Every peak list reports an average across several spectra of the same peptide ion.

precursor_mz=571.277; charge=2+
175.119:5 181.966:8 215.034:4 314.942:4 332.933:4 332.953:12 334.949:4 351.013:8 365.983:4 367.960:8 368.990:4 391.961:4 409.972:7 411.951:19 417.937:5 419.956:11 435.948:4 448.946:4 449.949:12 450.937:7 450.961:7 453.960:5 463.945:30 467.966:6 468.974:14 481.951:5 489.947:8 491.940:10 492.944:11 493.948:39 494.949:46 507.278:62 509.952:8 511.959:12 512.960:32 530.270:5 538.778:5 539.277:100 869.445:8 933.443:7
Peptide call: (itraq4)-SM(ox)VNLM(ox)DR, tentative
Peaks accounted for:
175.119: y1
539.277: prec-CH4SO^2

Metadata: Sampled organism(s): Plasmodium falciparum. The peptide ions were fragmented by HCD.